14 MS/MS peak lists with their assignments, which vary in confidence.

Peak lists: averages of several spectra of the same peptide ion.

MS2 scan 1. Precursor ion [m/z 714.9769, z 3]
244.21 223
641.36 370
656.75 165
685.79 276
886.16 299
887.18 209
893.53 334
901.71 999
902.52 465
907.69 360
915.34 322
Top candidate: KSS[Phospho]NDYEKQNIDMHEPK [55%]; alternatively KS[Phospho]SNDYEKQNIDMHEPK [25%]; alternatively other [20%]
The peaks do not settle the modification site.
Peak annotations, assuming the first:
y2 244.21
y5 641.36
b11-17(2+) or b11-18(2+) 685.79
b14(2+) or b7-18 886.16
b15-98(2+) 901.71
y15-98(2+) 915.34

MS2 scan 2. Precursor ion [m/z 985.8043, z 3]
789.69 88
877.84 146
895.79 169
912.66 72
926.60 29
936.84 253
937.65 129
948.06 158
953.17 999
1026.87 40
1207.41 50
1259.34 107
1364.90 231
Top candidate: NILSNDVTQT[Phospho]PDKHYSISDVSDVLSK [35%]; alternatively other [65%]
Peak annotations:
y14(2+) 789.69
y16(2+) 895.79
y17-98(2+) 936.84
p-98(3+) 953.17
y21(2+) 1207.41
y23-98(2+) 1259.34
y24(2+) 1364.90

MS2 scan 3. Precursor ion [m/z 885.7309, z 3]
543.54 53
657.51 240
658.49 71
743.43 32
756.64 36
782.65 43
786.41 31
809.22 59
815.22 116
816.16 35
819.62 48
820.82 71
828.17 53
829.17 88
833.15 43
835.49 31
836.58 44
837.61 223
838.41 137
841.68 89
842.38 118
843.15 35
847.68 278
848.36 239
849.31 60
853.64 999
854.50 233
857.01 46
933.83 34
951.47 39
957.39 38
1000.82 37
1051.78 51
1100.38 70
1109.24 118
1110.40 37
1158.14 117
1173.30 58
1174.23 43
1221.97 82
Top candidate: NVKDGNDSSS[Phospho]EELDNTNVPTSKPK [40%]; alternatively NVKDGNDS[Phospho]SSEELDNTNVPTSKPK [20%]; alternatively NVKDGNDSS[Phospho]SEELDNTNVPTSKPK [20%]; alternatively other [20%]
The peaks do not settle the modification site.
Peak annotations, assuming the first:
y6 or y12(2+) 657.51
b7 743.43
y7 756.64
y15-98(2+) 820.82
y23(3+) 847.68
y22(2+) or y23-98(2+) 1221.97

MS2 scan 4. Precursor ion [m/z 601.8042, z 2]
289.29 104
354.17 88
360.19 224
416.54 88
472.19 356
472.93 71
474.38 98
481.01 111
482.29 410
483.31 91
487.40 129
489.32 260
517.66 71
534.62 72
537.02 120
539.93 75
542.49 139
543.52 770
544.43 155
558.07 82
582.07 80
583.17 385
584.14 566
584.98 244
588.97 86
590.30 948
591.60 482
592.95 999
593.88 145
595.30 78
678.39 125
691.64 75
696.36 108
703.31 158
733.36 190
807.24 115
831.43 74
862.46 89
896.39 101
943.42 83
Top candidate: EIEQITEANR [99%]
Peak annotations:
y2 289.29
b3-18 354.17
y3 360.19
y7(2+) 416.54
y8(2+) 481.01
b4-18 482.29
y4 489.32
y5 590.30
p-18(2+) 592.95
b5-18 595.30
b6-18 696.36
y6 703.31
y7 831.43
b8-18 896.39
y8-17 943.42

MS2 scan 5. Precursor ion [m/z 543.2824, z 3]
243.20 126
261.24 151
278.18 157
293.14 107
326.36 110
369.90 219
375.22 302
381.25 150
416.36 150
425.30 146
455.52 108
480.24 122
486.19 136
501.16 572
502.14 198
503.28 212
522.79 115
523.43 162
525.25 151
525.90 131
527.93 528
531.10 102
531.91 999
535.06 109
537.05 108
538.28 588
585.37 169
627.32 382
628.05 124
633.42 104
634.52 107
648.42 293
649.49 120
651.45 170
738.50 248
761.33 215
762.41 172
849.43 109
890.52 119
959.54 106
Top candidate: KSADVFIESLYNNK [99%]
Peak annotations:
y2-18 243.20
y2 261.24
y5(2+) 326.36
y6(2+) 369.90
y3 375.22
b7(2+) 381.25
y7-18(2+) 425.30
b5 501.16
b5+i 502.14
y4 538.28
b11(2+) 627.32
y5-18 633.42
b6 648.42
b6+i 649.49
y5 651.45
y6 738.50
b7 761.33
y7-18 849.43
b8 890.52
b9-18 959.54

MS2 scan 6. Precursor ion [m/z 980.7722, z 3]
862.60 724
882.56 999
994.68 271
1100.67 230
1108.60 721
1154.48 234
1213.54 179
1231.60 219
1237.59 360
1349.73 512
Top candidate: MIS[Phospho]NDDVKSQLLS[Phospho]IQDMSEEGLLSK [45%]; alternatively MISNDDVKS[Phospho]QLLS[Phospho]IQDMSEEGLLSK [15%]; alternatively MIS[Phospho]NDDVKS[Phospho]QLLSIQDMSEEGLLSK [10%]; alternatively other [30%]
The peaks do not settle the modification site.
Peak annotations, assuming the first:
y8 862.60
y18-98(2+) 994.68
b10-98 1100.67
y10 1108.60
b11-98 1213.54
y12 1349.73

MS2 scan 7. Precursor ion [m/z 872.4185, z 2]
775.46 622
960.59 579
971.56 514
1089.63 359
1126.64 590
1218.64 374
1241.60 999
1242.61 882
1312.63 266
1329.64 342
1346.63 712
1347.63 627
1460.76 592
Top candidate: FHIEEEGKGVDANGNK [90%]
Peak annotations:
b10 1126.64
b11 1241.60
b11+i 1242.61
b12 1312.63
y13 1346.63
y13+i 1347.63

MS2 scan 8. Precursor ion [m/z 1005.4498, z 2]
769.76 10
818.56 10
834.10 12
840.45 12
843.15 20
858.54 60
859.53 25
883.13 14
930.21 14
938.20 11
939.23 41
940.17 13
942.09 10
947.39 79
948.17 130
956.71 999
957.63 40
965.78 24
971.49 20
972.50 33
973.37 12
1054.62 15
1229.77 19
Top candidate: INEQS[Phospho]EGSNLPSEQNKR [55%]; alternatively INEQSEGS[Phospho]NLPSEQNKR [25%]; alternatively other [20%]
The peaks do not settle the modification site.
Peak annotations, assuming the first:
y7 858.54
y7+i 859.53
p-98(2+) 956.71
b10-98 1054.62

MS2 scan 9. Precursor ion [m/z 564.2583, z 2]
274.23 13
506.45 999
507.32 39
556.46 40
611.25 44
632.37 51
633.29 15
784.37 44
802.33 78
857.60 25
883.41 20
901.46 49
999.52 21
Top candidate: KVTS[Phospho]DENVR [65%]; alternatively KVT[Phospho]SDENVR [20%]
The peaks do not settle the modification site.
Peak annotations, assuming the first:
y2 274.23
b5 611.25
y5 632.37
y5+i 633.29
y7-98 802.33
y7-17 883.41
y8-98 901.46
y8 999.52

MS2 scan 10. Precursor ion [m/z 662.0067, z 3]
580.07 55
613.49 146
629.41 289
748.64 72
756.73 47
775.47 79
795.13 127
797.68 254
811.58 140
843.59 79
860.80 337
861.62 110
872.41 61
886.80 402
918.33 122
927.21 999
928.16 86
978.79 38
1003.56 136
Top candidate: VIC[Carbamidomethyl]PLVDLANNEKDGVDL [90%]
Peak annotations:
y6-17 629.41
y7 775.47
b7 or y15-18(2+) 797.68
b16-18(2+) 860.80
y8-17 872.41
y16(2+) 886.80
b17(2+) 927.21
y9 1003.56

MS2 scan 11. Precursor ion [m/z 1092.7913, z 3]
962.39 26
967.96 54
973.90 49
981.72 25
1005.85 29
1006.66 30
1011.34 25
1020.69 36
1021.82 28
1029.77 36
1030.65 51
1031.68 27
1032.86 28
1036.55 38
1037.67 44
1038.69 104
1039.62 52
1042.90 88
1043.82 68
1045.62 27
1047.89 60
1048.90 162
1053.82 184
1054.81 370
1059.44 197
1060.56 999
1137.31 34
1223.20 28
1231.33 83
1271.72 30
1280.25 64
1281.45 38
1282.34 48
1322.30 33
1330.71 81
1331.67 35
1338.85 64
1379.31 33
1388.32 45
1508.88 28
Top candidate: MENQNTGNDVNSGNSENAEKSEQS[Phospho]EKVEK [35%]; alternatively MENQNTGNDVNSGNSENAEKS[Phospho]EQSEKVEK [35%]; alternatively MENQNTGNDVNS[Phospho]GNSENAEKSEQSEKVEK [10%]; alternatively MENQNTGNDVNSGNS[Phospho]ENAEKSEQSEKVEK [10%]
The peaks do not settle the modification site.
Peak annotations, assuming the first:
y18(2+) 1030.65
y9-98 1045.62
p-98(3+) 1060.56
y23-98(2+) or b23-17(2+) 1231.33
y23(2+) 1280.25
y24(2+) 1330.71
y27(2+) 1508.88

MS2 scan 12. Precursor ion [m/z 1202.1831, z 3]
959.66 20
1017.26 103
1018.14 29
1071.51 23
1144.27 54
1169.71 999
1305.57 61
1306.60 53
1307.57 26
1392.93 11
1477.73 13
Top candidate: DNYYYEKVDDIKKENDS[Phospho]VNNEQNNSSGNTK [20%]; alternatively DNYYYEKVDDIKKENDSVNNEQNNS[Phospho]SGNTK [10%]; alternatively DNYYYEKVDDIKKENDSVNNEQNNSS[Phospho]GNTK [10%]; alternatively DNYYYEKVDDIKKENDSVNNEQNNSSGNT[Phospho]K [5%]; alternatively other [55%]
The peaks do not settle the modification site.
Peak annotations, assuming the first:
b15(2+) 959.66
b16(2+) or y26(3+) 1017.26
y27(3+) 1071.51
p-98(3+) 1169.71
b10 1305.57

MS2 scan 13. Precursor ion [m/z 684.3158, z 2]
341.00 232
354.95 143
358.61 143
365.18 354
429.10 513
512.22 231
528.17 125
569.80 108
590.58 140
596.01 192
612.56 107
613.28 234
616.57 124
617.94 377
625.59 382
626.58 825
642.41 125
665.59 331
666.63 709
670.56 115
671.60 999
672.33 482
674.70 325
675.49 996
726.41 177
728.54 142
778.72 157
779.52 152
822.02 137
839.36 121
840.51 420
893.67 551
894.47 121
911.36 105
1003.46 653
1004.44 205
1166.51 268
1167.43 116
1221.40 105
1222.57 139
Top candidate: NSYYNLTS[Phospho]VVK [95%]
Peak annotations:
b3 365.18
y4 512.22
b4 528.17
y5 613.28
p-18(2+) 675.49
y6 726.41
b7-17 839.36
y7 840.51
y8 1003.46
y8+i 1004.44
y9 1166.51
y9+i 1167.43
b10 1221.40

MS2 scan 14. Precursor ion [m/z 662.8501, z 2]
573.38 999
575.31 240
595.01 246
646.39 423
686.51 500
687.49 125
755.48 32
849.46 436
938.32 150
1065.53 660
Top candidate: M[Oxidation]ISGAYLGEIVR [90%]
Peak annotations:
y5 573.38
y6 686.51
y6+i 687.49
y7 849.46
b9 938.32

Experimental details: Origin (species): Plasmodium falciparum. Fragmentation was done with CID. Fragment m/z values are accurate only to about 0.5.